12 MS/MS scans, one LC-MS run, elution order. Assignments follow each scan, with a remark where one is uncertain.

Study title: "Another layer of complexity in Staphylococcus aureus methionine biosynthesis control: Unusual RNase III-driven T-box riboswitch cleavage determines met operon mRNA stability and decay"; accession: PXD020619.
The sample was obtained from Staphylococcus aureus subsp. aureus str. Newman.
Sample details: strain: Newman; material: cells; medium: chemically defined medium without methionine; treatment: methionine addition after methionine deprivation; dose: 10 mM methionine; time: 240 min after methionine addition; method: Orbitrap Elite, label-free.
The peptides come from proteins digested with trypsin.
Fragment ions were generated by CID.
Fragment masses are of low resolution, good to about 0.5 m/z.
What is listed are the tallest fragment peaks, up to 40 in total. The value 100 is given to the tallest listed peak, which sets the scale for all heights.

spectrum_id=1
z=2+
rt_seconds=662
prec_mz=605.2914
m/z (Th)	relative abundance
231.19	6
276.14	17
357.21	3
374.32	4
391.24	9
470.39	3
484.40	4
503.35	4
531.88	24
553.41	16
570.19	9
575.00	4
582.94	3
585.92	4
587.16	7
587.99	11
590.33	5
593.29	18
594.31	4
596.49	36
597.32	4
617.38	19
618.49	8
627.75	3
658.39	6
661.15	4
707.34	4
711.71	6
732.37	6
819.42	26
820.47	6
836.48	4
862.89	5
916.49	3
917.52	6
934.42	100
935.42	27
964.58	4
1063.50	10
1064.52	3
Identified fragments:
934.42  y8
596.49  p-H2O++
935.42  y8 isotope
819.42  y7
531.88  y9++
617.38  y5
593.29  b5
276.14  b2
1063.50  b9
391.24  b3
618.49  y5 isotope
820.47  y7 isotope
732.37  y6
594.31  b5 isotope
836.48  b7
707.34  b6
374.32  y3
503.35  y4
357.21  y3-NH3
916.49  y8-H2O
1064.52  b9 isotope
Candidates, best first:
1. FKN(+0.98)SDNEQVK (confident)

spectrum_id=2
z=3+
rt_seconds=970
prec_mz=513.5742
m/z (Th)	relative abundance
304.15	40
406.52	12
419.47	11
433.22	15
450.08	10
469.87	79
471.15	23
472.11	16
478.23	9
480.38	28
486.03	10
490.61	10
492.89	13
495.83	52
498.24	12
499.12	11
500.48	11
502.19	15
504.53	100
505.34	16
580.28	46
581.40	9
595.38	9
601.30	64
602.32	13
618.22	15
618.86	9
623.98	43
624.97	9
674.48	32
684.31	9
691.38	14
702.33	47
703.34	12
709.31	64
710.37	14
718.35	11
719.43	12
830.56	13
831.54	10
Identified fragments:
469.87  y7++
601.30  b4
709.31  y5
702.33  b5
580.28  y4
304.15  y2
480.38  b7++
618.22  b9++
433.22  y3
710.37  y5 isotope
602.32  b4 isotope
703.34  b5 isotope
419.47  y6++
581.40  y4 isotope
684.31  b5-H2O
Candidates, best first:
1. (+57.02)-REEETKEFEER (leaning)

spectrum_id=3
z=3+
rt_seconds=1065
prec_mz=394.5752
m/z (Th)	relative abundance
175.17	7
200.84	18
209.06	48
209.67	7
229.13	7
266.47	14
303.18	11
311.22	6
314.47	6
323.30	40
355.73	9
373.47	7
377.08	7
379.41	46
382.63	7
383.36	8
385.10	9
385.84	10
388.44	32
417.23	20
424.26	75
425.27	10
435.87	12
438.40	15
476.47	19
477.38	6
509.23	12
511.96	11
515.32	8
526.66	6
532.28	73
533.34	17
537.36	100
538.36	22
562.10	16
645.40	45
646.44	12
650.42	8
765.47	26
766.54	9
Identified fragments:
537.36  b4
424.26  b3
532.28  y4
209.06  y3++
645.40  y5
323.30  y5++
388.44  p-H2O+++
765.47  b6
538.36  b4 isotope
417.23  y3
533.34  y4 isotope
266.47  y4++
646.44  y5 isotope
303.18  y2
425.27  b3 isotope
766.54  b6 isotope
515.32  y4-NH3
383.36  b6++
650.42  b5
175.17  y1
311.22  b2
Candidates, best first:
1. (+57.02)-RPIILDNKR (leaning)

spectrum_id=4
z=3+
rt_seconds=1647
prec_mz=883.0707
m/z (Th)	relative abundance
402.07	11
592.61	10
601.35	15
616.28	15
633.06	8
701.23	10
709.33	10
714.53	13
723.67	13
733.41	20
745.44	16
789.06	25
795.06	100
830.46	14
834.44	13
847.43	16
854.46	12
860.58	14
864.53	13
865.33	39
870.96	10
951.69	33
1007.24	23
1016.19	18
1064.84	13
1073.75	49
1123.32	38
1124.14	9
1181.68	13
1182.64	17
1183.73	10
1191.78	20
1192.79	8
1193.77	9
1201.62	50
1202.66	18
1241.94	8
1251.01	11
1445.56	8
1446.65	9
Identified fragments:
795.06  y20+++
1201.62  y10
1073.75  y18++
1123.32  y19++
951.69  y16++ or b16++
1191.78  y20++
733.41  y12++
1016.19  y17++
1202.66  y10 isotope
1182.64  y20-H2O++
745.44  y6 or b6
601.35  y10++
616.28  b5
860.58  y7
834.44  y14++ or b21+++
1181.68  b10
714.53  b12-H2O++
864.53  b7-H2O
723.67  b12++
854.46  a7
402.07  b3
1251.01  b21++
633.06  b11-H2O++
1445.56  b12
Candidates, best first:
1. TYHVDEHPSDTYPEDDKNIKDK via the M+1 peak (confident)

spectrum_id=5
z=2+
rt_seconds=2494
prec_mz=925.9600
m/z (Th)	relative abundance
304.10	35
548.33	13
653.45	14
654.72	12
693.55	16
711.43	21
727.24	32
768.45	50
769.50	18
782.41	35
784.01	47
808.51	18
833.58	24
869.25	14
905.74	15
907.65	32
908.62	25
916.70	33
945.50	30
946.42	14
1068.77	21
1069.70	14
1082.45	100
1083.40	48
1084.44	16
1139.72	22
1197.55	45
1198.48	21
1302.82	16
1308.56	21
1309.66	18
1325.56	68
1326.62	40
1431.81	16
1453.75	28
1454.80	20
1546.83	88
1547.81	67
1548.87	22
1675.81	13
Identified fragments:
1082.45  y8
1546.83  b13
1325.56  y10
1547.81  b13 isotope
768.45  b7
1083.40  y8 isotope
784.01  y12++
1197.55  y9
1326.62  y10 isotope
782.41  y6
304.10  y2
916.70  p-H2O++
727.24  y11++
945.50  y7
1453.75  y11
833.58  y13++
1139.72  b10
711.43  y5
1198.48  y9 isotope
1308.56  y10-NH3
1068.77  b9
1454.80  y11 isotope
1309.66  y10-NH3 isotope
769.50  b7 isotope
1431.81  b12
1302.82  b11
905.74  b8
946.42  y7 isotope
869.25  y14++
653.45  b6
1069.70  b9 isotope
1675.81  b14
548.33  y4
Candidates, best first:
1. LAVLKQDHYAYEDER via the M+1 peak (confident)

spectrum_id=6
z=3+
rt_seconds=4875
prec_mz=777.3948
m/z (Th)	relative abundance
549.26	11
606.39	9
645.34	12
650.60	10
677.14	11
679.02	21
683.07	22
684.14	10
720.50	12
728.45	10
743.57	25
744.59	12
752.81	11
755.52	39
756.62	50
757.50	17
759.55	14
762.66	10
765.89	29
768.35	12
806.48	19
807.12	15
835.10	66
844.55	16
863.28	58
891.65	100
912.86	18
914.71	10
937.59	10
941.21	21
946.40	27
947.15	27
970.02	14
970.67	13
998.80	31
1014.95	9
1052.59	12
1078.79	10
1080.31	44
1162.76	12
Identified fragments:
891.65  y17++
835.10  y16++
1080.31  y20++
998.80  y19++
743.57  y7
941.21  y18++
679.02  y13++
844.55  y8
1162.76  y12
744.59  y7 isotope
645.34  b6-NH3
549.26  b5
1078.79  b21++
728.45  y14++
Candidates, best first:
1. GNYDVLVNVH(+57.02)GGGFTGQAQAIR (leaning)

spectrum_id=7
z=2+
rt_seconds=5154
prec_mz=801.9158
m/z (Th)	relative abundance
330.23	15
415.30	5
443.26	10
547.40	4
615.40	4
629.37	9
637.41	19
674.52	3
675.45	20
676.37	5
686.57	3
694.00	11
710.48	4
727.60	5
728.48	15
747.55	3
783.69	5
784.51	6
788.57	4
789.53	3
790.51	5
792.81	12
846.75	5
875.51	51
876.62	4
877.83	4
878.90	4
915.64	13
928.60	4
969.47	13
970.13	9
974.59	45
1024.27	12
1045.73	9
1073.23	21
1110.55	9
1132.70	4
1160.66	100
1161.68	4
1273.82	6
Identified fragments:
1160.66  y11
875.51  y8
974.59  y9
675.45  y6
637.41  y12++
330.23  b3
728.48  b7
792.81  p-H2O++
694.00  y13++
443.26  b4
1045.73  y10
1110.55  b11-NH3
629.37  b6
1273.82  y12
676.37  y6 isotope
415.30  a4
547.40  y5
710.48  b7-H2O
876.62  y8 isotope
928.60  b9
1161.68  y11 isotope
Candidates, best first:
1. TDLIN(+0.98)AVAEQADLTK (confident)

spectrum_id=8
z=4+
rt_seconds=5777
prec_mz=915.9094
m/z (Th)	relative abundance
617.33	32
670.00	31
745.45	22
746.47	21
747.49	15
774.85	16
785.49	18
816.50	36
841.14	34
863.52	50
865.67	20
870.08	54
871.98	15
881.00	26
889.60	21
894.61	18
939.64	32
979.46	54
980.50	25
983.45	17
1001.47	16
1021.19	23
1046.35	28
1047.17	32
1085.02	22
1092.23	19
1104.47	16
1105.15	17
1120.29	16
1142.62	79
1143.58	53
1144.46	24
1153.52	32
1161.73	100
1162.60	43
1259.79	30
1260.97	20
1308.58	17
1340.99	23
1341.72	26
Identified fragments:
1161.73  b20++
1142.62  y9
979.46  y8
1143.58  y9 isotope
816.50  y7
939.64  b16++
1047.17  b18++
617.33  y5
670.00  y11++
1259.79  b22++
980.50  y8 isotope
1340.99  b23++
745.45  y6
1092.23  y27+++
894.61  b23+++
1308.58  b11
774.85  b20+++
1120.29  y19++
1104.47  b19++
Candidates, best first:
1. SPDSHFDFDMELAKEQSQDNPVYYAQYAHAR via the M+1 peak (leaning)
2. SPDSHFDFDMELAKEQSQDN(+0.98)PVYYAQYAHAR (doubtful)
3. SPDSHFDFDMELAKEQ(+0.98)SQDNPVYYAQYAHAR (doubtful)
Either deamidation, or the instrument picked a heavier isotope.

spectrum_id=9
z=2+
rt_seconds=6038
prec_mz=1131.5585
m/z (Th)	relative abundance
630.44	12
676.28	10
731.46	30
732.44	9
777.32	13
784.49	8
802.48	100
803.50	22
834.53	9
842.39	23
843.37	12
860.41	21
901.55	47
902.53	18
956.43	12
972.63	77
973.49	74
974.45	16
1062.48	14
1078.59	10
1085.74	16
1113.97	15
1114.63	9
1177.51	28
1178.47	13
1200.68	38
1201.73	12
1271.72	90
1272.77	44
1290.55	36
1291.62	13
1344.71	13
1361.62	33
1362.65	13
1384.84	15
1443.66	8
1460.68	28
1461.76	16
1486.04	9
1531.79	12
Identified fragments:
802.48  y8
1271.72  y13
972.63  y10
901.55  y9
1272.77  y13 isotope
1200.68  y12
1290.55  b12
1361.62  b13
731.46  y7
1460.68  b14
1177.51  b11
803.50  y8 isotope
860.41  b8-H2O
902.53  y9 isotope
1461.76  b14 isotope
1085.74  y11
1384.84  y14
1062.48  b10
1362.65  b13 isotope
777.32  b7
1178.47  b11 isotope
1291.62  b12 isotope
1201.73  y12 isotope
1531.79  b15
630.44  y6
676.28  b6
732.44  y7 isotope
784.49  y8-H2O
Candidates, best first:
1. (+57.02)-SGETEDTTIADIAVATNAGQIK (tentative)

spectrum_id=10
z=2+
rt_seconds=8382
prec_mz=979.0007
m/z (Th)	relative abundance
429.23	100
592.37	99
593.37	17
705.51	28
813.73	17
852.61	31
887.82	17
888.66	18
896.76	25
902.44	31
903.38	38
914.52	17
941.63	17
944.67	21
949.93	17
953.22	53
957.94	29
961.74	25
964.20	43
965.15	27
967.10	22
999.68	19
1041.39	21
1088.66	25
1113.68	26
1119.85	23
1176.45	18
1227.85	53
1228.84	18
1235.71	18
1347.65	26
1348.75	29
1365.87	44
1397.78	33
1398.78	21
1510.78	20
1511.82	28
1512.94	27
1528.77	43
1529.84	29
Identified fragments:
429.23  y4
592.37  y5
1227.85  y10
1365.87  b12
1528.77  b13
1397.78  y12
852.61  y7
1348.75  b12-NH3
1529.84  b13 isotope
705.51  y6
1511.82  b13-NH3
1347.65  b12-H2O
1113.68  y9
1088.66  b10-NH3
1398.78  y12 isotope
1510.78  b13-H2O
999.68  y8
1235.71  b11-NH3
1228.84  y10 isotope
593.37  y5 isotope
941.63  b9-NH3
813.73  y14++
Candidates, best first:
1. IMSLN(+0.98)GLNNFFIYPGQK (fairly confident)

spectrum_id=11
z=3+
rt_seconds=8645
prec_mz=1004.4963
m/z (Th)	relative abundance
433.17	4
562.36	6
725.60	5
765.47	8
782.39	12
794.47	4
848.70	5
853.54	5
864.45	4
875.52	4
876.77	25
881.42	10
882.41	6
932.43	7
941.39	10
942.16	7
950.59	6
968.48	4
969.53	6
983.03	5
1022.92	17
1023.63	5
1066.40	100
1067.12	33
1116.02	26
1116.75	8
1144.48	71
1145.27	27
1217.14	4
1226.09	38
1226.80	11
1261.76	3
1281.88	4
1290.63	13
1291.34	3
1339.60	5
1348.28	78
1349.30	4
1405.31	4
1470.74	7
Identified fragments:
1066.40  y18++
1144.48  y20++
1226.09  y21++
1116.02  y19++
876.77  y15++
1022.92  y17++ or b17-H2O++
1290.63  y22++
782.39  b6
941.39  y16++
881.42  b7
1470.74  b12
562.36  b4
882.41  b7 isotope
1339.60  b11-H2O
853.54  a7
968.48  b8
433.17  b3
Candidates, best first:
1. (+57.02)-FLDEYGVSYEPIDIVQHTPTINEFK (tentative)

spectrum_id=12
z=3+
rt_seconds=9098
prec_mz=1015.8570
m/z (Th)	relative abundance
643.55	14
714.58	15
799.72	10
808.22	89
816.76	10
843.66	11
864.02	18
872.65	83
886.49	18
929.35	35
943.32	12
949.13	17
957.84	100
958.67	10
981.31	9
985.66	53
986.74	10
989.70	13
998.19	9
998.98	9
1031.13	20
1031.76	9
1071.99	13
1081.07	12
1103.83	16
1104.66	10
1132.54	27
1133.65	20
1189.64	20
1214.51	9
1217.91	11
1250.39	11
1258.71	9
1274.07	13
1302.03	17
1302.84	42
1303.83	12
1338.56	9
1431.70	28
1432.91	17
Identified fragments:
957.84  y17++
808.22  y14++
872.65  y15++
985.66  b10
1302.84  b13
929.35  y16++
1431.70  b14
1132.54  b11
1189.64  b12
1031.13  y18++
1133.65  b11 isotope
886.49  b9
1103.83  y9
714.58  y6
643.55  y5
1274.07  y23++
1081.07  y19++
1303.83  b13 isotope
843.66  y7
1104.66  y9 isotope
986.74  b10 isotope
1258.71  b24++
1338.56  y24++
Candidates, best first:
1. (+26.02)-SGSIELSDAVFGIEPNNSVLFEAINLQR (doubtful)